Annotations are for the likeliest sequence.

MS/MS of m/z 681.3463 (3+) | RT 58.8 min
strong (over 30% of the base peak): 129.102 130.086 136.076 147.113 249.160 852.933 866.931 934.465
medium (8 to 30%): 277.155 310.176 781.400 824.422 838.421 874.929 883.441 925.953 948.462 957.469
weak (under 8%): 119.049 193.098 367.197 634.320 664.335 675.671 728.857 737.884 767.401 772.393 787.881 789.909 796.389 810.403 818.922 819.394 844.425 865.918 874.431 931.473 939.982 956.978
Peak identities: y1 +K = 147.113 | y2 +Y = 310.176 | y3 +G = 367.197 | y14²⁺ = 818.922 | y15²⁺ +E = 883.441 | y16²⁺ +I = 939.982 | b2 +YI = 277.155 | b12²⁺ = 737.884 | b13²⁺ +S = 781.400 | b14²⁺ +N = 838.421 | b15²⁺ +G = 866.931 | b16²⁺ +Y = 948.462 | y1-H2O = 129.102 | y1-NH3 = 130.086 | y14-NH3²⁺ = 810.403 | y15-H2O²⁺ = 874.431 | y15-NH3²⁺ = 874.929 | y16-NH3²⁺ = 931.473 | b13-H2O²⁺ = 772.393 | a2 = 249.160 | parent-NH3³⁺ = 675.671 | immonium Y = 136.076
Plausible peptides:
1) YIEAC[Carbamidomethyl]ARRIVQNSNGYK (prob. 0.99)
Modified residues: carbamidomethylation on C5 | Molecular formula: C87H140N28O27S | Precursor mass error: +0.4 ppm | Explained intensity: 67% | Bond coverage: 8 of 16 | Protein: UDP-glucose 6-dehydrogenase (Ugdh, O70475) | Location: 108-124 | Neutral mass: 2041.017 Da

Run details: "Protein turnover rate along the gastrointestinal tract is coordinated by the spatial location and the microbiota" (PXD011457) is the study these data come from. The sample was taken from Mus musculus. Conditions of this sample: fraction: SAX fraction pH 11. The protein sample was treated with trypsin for digestion. The data were collected using HCD fragmentation.